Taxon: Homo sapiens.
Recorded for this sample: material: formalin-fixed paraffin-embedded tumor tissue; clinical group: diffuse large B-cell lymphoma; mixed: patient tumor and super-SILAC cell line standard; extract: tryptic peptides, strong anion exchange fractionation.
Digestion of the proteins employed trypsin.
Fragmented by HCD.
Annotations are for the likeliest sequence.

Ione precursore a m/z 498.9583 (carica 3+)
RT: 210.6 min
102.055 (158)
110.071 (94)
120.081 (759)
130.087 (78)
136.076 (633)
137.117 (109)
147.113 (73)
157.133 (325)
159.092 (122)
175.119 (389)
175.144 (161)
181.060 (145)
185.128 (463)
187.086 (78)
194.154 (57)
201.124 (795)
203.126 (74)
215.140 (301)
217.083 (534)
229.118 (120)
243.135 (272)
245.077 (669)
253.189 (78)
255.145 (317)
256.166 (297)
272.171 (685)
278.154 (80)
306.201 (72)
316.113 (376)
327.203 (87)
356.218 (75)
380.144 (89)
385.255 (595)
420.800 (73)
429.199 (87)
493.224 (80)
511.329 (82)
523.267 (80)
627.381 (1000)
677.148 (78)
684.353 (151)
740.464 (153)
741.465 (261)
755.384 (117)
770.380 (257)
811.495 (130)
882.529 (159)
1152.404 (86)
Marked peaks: 102.06 = E immonium, 157.13 = internal AL-CO, 175.12 = y1, 185.13 = internal AL, 215.14 = internal LE-CO, 217.08 = a2, 243.14 = internal LE, 245.08 = b2, 255.15 = y2-NH3, 256.17 = internal ALA, 272.17 = y2, 316.11 = b3, 327.20 = internal AIAA, 356.22 = internal LEL, 385.26 = y3, 429.20 = b4, 627.38 = y5, 684.35 = b7, 740.46 = y6, 755.38 = b8, 811.50 = y7, 882.53 = y8
Putative IDs:
  DEALAIAALELLPR (confidence 0.99)
Modified residues: none | Molecular formula: C67H115N17O21 | Bonds covered: 10 of 13 | Organism: Homo sapiens